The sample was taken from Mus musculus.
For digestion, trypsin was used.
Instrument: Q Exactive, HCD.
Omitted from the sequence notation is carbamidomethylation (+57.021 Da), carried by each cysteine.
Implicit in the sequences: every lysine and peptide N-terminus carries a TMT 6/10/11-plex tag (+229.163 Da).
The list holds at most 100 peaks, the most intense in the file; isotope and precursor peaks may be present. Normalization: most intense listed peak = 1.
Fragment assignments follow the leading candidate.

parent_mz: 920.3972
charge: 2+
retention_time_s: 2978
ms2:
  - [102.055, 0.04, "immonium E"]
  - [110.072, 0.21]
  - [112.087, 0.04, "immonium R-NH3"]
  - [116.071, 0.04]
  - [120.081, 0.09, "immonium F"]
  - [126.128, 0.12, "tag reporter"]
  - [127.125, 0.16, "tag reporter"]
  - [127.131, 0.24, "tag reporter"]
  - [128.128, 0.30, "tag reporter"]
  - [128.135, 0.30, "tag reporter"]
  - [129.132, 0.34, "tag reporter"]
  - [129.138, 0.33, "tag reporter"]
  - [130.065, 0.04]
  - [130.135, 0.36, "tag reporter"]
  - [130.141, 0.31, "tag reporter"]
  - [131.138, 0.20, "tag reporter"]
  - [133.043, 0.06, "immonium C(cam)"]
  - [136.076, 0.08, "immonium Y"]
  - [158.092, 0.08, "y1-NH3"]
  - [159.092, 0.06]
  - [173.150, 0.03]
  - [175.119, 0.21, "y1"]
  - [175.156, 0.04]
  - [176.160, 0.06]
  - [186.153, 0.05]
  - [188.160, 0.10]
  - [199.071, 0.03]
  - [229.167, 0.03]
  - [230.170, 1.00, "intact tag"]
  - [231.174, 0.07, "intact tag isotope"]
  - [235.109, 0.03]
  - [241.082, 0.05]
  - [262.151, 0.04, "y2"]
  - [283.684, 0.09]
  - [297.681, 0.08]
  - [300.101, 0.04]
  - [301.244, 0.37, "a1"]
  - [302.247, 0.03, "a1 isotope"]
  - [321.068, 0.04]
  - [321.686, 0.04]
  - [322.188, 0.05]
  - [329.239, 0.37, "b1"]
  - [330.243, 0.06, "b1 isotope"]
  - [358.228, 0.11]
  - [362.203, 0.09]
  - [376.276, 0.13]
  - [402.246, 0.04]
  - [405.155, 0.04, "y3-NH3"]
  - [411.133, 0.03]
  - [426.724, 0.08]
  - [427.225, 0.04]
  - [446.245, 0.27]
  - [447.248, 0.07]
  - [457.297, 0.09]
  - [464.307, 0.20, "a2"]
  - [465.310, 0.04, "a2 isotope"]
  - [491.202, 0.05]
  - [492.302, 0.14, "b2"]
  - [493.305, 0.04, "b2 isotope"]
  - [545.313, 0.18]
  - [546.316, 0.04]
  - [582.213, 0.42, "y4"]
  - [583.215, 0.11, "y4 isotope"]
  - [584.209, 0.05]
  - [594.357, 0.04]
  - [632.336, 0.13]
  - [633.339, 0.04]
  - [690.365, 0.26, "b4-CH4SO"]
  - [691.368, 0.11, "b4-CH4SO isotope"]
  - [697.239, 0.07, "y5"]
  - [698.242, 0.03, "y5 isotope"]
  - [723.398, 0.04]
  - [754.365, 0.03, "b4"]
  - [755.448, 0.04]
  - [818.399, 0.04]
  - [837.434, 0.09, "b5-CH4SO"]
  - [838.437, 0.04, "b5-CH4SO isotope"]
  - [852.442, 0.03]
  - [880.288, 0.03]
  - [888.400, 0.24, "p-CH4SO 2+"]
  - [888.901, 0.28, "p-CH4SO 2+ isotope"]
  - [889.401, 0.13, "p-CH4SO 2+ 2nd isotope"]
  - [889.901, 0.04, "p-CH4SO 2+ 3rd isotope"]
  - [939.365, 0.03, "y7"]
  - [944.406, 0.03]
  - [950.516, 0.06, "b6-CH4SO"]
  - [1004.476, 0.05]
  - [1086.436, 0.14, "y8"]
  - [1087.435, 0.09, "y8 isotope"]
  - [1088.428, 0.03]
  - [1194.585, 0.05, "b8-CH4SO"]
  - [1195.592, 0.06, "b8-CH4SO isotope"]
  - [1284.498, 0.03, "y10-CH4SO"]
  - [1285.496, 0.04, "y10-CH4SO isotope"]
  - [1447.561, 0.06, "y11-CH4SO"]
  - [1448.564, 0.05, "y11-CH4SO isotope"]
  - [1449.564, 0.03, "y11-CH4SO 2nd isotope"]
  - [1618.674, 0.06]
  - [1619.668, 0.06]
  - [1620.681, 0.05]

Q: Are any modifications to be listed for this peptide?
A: Yes. To report: oxidation on M3.

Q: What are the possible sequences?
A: VYM[+15.9949]DFLEDCCSR [firm]

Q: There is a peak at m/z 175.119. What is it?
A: The peak at m/z 175.119 is assigned to y1, which represents the last residue (R), charge 1+.

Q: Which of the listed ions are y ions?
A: y1, y2, y4, y5, y7 and y8.

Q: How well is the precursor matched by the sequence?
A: The error is -2.3 ppm, given a calculated m/z of 920.3993.

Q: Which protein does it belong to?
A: Afamin (Afm, O89020), residues 376 to 387.